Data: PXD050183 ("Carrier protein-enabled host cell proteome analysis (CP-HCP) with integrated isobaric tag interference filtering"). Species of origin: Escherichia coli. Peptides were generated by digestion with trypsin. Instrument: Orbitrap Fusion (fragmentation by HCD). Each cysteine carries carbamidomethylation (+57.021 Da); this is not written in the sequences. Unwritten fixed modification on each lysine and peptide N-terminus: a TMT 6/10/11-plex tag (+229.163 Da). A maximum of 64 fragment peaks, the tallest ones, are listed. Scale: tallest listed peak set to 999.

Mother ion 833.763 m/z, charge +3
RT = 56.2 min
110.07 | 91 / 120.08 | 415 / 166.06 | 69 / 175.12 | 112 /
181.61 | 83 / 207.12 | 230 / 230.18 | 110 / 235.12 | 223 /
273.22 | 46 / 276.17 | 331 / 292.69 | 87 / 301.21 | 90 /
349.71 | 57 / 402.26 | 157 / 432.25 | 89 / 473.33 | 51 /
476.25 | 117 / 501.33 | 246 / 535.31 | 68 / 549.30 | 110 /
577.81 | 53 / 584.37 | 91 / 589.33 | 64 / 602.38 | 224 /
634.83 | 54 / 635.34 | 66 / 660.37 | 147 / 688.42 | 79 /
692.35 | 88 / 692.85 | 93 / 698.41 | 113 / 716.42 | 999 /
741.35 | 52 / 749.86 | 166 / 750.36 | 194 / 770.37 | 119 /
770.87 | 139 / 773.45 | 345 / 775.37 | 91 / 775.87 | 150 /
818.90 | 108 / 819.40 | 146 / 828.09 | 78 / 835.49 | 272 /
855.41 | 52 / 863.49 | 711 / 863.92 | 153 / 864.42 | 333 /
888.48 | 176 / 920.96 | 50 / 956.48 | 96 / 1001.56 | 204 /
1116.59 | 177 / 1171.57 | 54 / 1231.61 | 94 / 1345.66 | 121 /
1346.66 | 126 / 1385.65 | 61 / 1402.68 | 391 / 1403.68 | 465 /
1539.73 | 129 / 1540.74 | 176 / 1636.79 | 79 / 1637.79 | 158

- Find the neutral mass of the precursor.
  2498.267 Da, obtained as 3 × (m/z − 1.00728).

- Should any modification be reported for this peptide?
  No reportable modification.

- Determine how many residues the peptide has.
  Length: 21 residues.

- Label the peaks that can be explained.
  110.07 → H immonium
120.08 → F immonium
175.12 → y1
207.12 → int PH-CO
235.12 → int PH
276.17 → y2
476.25 → y4
549.30 → b8^2
577.81 → b9^2
589.33 → y5
602.38 → b4
634.83 → b10^2
635.34 → b10^2 iso1
660.37 → y6
692.35 → b11^2
692.85 → b11^2 iso1
698.41 → b5-H2O
716.42 → b5
741.35 → b12-NH3^2
749.86 → b12^2
750.36 → b12^2 iso1
770.37 → y14^2
770.87 → y14^2 iso1
773.45 → y7
818.90 → y15^2
819.40 → y15^2 iso1
828.09 → parent-NH3^3
855.41 → b14-NH3^2
863.49 → b6
863.92 → b14^2
888.48 → y8
1001.56 → y9
1116.59 → y10
1231.61 → y11
1345.66 → y12
1346.66 → y12 iso1
1385.65 → y13-NH3
1402.68 → y13
1403.68 → y13 iso1
1539.73 → y14
1540.74 → y14 iso1
1636.79 → y15

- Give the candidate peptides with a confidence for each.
  ATVTNFPHGNDDIDIALAETR, probability 99%

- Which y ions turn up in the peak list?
  y1, y2, y4, y5, y6, y7, y8, y9, y10, y11, y12, y13, y14 and y15.

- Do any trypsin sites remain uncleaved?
  It has none.